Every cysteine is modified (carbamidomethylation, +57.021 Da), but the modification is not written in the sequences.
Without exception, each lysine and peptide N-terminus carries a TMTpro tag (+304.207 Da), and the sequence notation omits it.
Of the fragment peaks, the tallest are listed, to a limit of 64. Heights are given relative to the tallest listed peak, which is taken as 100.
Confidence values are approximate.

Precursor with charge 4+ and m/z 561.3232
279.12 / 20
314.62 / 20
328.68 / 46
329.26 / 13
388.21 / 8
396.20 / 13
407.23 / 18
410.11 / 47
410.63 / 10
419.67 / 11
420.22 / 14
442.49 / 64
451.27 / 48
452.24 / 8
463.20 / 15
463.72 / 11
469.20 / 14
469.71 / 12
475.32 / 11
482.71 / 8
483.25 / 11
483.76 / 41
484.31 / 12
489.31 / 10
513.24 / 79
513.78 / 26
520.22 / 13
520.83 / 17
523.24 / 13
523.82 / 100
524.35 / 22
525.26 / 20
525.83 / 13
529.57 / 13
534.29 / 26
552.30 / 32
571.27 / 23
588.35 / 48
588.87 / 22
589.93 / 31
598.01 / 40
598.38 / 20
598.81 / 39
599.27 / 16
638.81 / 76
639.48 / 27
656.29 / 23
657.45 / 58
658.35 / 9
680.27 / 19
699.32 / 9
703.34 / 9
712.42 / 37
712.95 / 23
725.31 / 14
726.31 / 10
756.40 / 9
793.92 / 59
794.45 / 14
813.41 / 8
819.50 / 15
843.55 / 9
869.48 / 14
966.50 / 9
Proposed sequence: HDVYFTEYKK 0.99
Mods: only the fixed ones
Monoisotopic mass: 2241.2615 Da
Precursor error: +1.0 ppm
Intensity explained: 47%
Bond coverage: 7 of 9
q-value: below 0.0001
Protein match: Amine oxidase (KY5_6313, A0A291QHY4)
Location: 343-352
Residues the ladder does not order: H1-D2, E7-Y8
Identified fragments:
b2++	279.12
b3++	328.68
b4++	410.11
y2++ or b1	442.49
y1	451.27
y1 iso1	452.24
b5++	483.76
y3++ or y7-H2O+++	523.82
b6++	534.29
y4++	588.35
b7-H2O++	589.93
y5++	638.81
b3	656.29
b8++	680.27
y6++	712.42
y7++	793.92
b4	819.50
y8++	843.55
b5	966.50

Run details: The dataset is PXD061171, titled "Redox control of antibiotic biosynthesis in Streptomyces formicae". Organism(s): Streptomyces formicae. For digestion, trypsin was used. The fragmentation method was CID, and the measurements were made on Orbitrap Eclipse. Low-resolution MS/MS; allow 0.5 m/z on fragment masses.